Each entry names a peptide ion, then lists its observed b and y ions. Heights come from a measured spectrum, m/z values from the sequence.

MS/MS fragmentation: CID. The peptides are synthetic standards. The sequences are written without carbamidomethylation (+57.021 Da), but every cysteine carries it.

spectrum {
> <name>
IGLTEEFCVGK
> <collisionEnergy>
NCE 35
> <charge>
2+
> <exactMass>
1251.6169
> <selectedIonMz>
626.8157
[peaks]
204.1343: 17 <y(2)+>
284.1969: 11 <b(3)+>
303.2027: 11 <y(3)+>
385.2445: 11 <b(4)+>
434.6971: 2 <y(7)++>
463.2333: 29 <y(4)+>
485.2209: 6 <y(8)++>
514.2871: 12 <b(5)+>
541.7630: 37 <y(9)++>
570.2737: 2 <y(10)++>
610.3018: 47 <y(5)+>
643.3297: 6 <b(6)+>
739.3444: 51 <y(6)+>
790.3981: 11 <b(7)+>
868.3869: 76 <y(7)+>
950.4288: 7 <b(8)+>
969.4346: 100 <y(8)+>
1049.4972: 27 <b(9)+>
1082.5187: 13 <y(9)+>
1106.5187: 7 <b(10)+>
1139.5402: 26 <y(10)+>
}

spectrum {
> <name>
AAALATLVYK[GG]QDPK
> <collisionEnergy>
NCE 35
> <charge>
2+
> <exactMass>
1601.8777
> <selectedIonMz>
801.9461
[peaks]
244.1656: 27 <y(2)+>
327.2027: 7 <b(4)+>
359.1925: 9 <y(3)+>
398.2398: 8 <b(5)+>
487.2511: 18 <y(4)+>
496.2640: 1 <y(7)++>
499.2875: 9 <b(6)+>
552.8060: 1 <y(8)++>
603.3299: 3 <y(9)++>
612.3715: 13 <b(7)+>
622.8535: 9 <b(11)++>
638.8484: 4 <y(10)++>
695.3904: 10 <y(11)++>
711.4399: 23 <b(8)+>
729.3890: 42 <y(5)+>
730.9090: 19 <y(12)++>
766.4276: 1 <y(13)++>
874.5033: 11 <b(9)+>
892.4523: 100 <y(6)+>
991.5207: 80 <y(7)+>
1104.6047: 28 <y(8)+>
1116.6411: 12 <b(10)+>
1205.6525: 34 <y(9)+>
1244.6997: 14 <b(11)+>
1276.6896: 19 <y(10)+>
1359.7267: 53 <b(12)+>
}

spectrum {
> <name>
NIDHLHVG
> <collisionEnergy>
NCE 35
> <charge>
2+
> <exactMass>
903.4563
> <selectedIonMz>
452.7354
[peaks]
175.1077: 17 <y(2)+>
228.1343: 21 <b(2)+>
281.6584: 2 <y(5)++>
312.1666: 11 <y(3)+>
339.1719: 13 <y(6)++>
343.1612: 8 <b(3)+>
365.6852: 73 <b(6)++>
395.7140: 21 <y(7)++>
415.2194: 92 <b(7)++>
425.2507: 18 <y(4)+>
480.2201: 7 <b(4)+>
562.3096: 20 <y(5)+>
593.3042: 8 <b(5)+>
677.3365: 100 <y(6)+>
730.3631: 57 <b(6)+>
}

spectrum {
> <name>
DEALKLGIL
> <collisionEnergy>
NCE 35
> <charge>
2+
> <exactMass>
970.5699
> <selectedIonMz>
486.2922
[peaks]
245.0768: 60 <b(2)+>
302.2074: 2 <y(3)+>
316.1139: 41 <b(3)+>
364.2029: 2 <b(7)++>
415.2915: 15 <y(4)+>
420.7449: 8 <b(8)++>
429.1980: 38 <b(4)+>
543.3865: 58 <y(5)+>
557.2930: 6 <b(5)+>
656.4705: 48 <y(6)+>
670.3770: 4 <b(6)+>
727.5076: 100 <y(7)+>
840.4825: 49 <b(8)+>
}

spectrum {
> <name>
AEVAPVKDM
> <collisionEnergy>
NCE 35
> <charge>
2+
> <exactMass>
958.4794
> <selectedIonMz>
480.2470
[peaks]
150.0583: 3 <y(1)+>
201.0870: 34 <b(2)+>
265.0853: 6 <y(2)+>
295.1544: 6 <y(5)++>
300.1554: 38 <b(3)+>
371.1925: 50 <b(4)+>
380.2071: 10 <y(7)++>
393.1802: 8 <y(3)+>
405.7214: 8 <b(8)++>
444.7284: 2 <y(8)++>
468.2453: 2 <b(5)+>
492.2487: 2 <y(4)+>
567.3137: 6 <b(6)+>
589.3014: 100 <y(5)+>
660.3385: 49 <y(6)+>
695.4086: 6 <b(7)+>
759.4069: 42 <y(7)+>
810.4356: 10 <b(8)+>
}

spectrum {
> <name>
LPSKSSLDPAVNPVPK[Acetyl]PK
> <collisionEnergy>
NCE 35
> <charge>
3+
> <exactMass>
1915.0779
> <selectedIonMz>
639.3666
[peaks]
244.1656: 3 <y(2)+>
354.2262: 15 <y(6)++>
411.2476: 21 <y(7)++>
414.2711: 4 <y(3)+>
426.2711: 2 <b(4)+>
460.7818: 10 <y(8)++>
463.2531: 2 <b(9)++>
496.3004: 3 <y(9)++>
498.7717: 13 <b(10)++>
511.3239: 51 <y(4)+>
513.3031: 1 <b(5)+>
544.8268: 19 <y(10)++>
548.3058: 63 <b(11)++>
600.3351: 6 <b(6)+>
602.3402: 4 <y(11)++>
605.3273: 89 <b(12)++>
610.3923: 8 <y(5)+>
653.8537: 3 <b(13)++>
702.3983: 8 <y(13)++>
703.3879: 26 <b(14)++>
707.4450: 100 <y(6)+>
713.4192: 3 <b(7)+>
751.9143: 5 <b(15)++>
809.9618: 4 <y(15)++>
821.4880: 64 <y(7)+>
828.4462: 19 <b(8)+>
836.9670: 7 <b(16)++>
853.4778: 2 <y(16)++>
885.4935: 3 <b(17)++>
902.0042: 2 <y(17)++>
920.5564: 5 <y(8)+>
996.5360: 17 <b(10)+>
1088.6462: 2 <y(10)+>
1095.6045: 20 <b(11)+>
1209.6473: 7 <b(12)+>
}

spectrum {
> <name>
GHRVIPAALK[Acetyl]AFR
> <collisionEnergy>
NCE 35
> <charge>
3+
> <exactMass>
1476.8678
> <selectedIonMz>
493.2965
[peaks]
175.1190: 3 <y(1)+>
225.6322: 1 <b(4)++>
282.1686: 18 <y(4)++>
322.1874: 23 <y(2)+>
330.7007: 5 <b(6)++>
338.7107: 19 <y(5)++>
351.1888: 1 <b(3)+>
366.2192: 17 <b(7)++>
374.2292: 12 <y(6)++>
393.2245: 37 <y(3)+>
401.7378: 37 <b(8)++>
450.2572: 4 <b(4)+>
458.2742: 100 <y(8)++>
514.8162: 2 <y(9)++>
543.3326: 45 <b(10)++>
563.3412: 67 <b(5)+>
564.3504: 13 <y(10)++>
578.8511: 47 <b(11)++>
642.4009: 3 <y(11)++>
652.3853: 13 <b(12)++>
676.4141: 21 <y(5)+>
731.4311: 7 <b(7)+>
747.4512: 12 <y(6)+>
802.4683: 13 <b(8)+>
818.4883: 4 <y(7)+>
915.5523: 15 <b(9)+>
}

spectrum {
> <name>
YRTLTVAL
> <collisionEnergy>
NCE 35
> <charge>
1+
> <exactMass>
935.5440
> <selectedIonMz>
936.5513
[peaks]
320.1717: 20 <b(2)+>
403.2551: 4 <y(4)+>
421.2194: 11 <b(3)+>
516.3392: 3 <y(5)+>
534.3035: 6 <b(4)+>
617.3868: 12 <y(6)+>
635.3511: 16 <b(5)+>
734.4196: 38 <b(6)+>
773.4880: 8 <y(7)+>
805.4567: 100 <b(7)+>
}

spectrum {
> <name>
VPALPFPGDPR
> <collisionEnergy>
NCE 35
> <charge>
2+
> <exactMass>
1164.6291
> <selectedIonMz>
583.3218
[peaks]
175.1190: 2 <y(1)+>
272.1717: 70 <y(2)+>
381.2496: 5 <b(4)+>
533.7877: 1 <y(10)++>
625.3708: 2 <b(6)+>
785.3940: 12 <y(7)+>
894.4720: 100 <b(9)+>
}

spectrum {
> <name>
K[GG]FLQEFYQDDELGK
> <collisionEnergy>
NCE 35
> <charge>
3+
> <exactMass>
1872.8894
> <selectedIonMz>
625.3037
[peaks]
204.1343: 11 <y(2)+>
316.1818: 2 <b(4)++>
317.2183: 8 <y(3)+>
338.6610: 3 <y(6)++>
380.7030: 6 <b(5)++>
390.2136: 12 <b(2)+>
402.6903: 20 <y(7)++>
446.2609: 10 <y(4)+>
454.2372: 41 <b(6)++>
484.2220: 48 <y(8)++>
503.2976: 15 <b(3)+>
535.7689: 100 <b(7)++>
557.7562: 27 <y(9)++>
561.2878: 23 <y(5)+>
599.7982: 58 <b(8)++>
631.3562: 12 <b(4)+>
657.3117: 18 <b(9)++>
676.3148: 82 <y(6)+>
686.3068: 7 <y(11)++>
714.8251: 9 <b(10)++>
742.8488: 18 <y(12)++>
760.3988: 47 <b(5)+>
779.3464: 25 <b(11)++>
804.3734: 94 <y(7)+>
816.3831: 9 <y(13)++>
835.8885: 52 <b(12)++>
864.3992: 13 <b(13)++>
907.4672: 45 <b(6)+>
967.4367: 47 <y(8)+>
1070.5305: 10 <b(7)+>
1114.5051: 3 <y(9)+>
}

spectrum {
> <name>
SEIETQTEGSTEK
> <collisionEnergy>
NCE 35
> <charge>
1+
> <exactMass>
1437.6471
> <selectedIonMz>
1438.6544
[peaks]
464.2351: 3 <y(4)+>
521.2566: 56 <y(5)+>
560.2562: 3 <b(5)+>
650.2991: 31 <y(6)+>
688.3148: 8 <b(6)+>
751.3469: 70 <y(7)+>
789.3625: 9 <b(7)+>
879.4054: 21 <y(8)+>
918.4051: 13 <b(8)+>
975.4266: 17 <b(9)+>
980.4531: 100 <y(9)+>
1062.4586: 12 <b(10)+>
1109.4957: 46 <y(10)+>
1163.5062: 6 <b(11)+>
1222.5797: 65 <y(11)+>
1292.5488: 10 <b(12)+>
1351.6223: 2 <y(12)+>
}